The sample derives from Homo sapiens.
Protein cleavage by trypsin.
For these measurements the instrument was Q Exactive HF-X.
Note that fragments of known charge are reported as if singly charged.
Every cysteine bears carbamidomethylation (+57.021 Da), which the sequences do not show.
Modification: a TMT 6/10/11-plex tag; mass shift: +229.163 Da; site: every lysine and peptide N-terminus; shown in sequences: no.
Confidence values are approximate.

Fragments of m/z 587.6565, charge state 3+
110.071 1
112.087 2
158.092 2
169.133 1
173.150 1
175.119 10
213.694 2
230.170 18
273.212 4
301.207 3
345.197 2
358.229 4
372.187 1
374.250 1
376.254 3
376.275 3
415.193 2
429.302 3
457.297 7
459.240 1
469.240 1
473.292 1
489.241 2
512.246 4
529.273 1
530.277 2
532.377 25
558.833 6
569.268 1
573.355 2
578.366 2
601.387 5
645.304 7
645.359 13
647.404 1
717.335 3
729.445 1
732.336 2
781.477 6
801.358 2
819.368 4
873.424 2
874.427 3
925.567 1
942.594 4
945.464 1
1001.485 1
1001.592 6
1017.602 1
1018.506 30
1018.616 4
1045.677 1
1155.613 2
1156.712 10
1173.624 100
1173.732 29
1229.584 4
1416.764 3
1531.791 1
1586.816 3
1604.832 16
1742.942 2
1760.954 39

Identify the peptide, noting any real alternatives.
DNADSSPVVDKR
Est. probability: 99%

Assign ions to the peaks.
parent 1760.95 | y2 532.38 | cleaved tag 230.17 | y1 175.12 | b4 645.30 | y8²⁺ 558.83 | b10 1229.58 | b6 819.37 | y6 942.59 | y11 1416.76 | b3 530.28 | b5 732.34 | y1-NH3 158.09 | b1 345.20 | imm(R-NH3) 112.09 | b6-H2O 801.36 | b2 459.24 | y4-NH3 729.45 | y3 647.40 | y6-NH3 925.57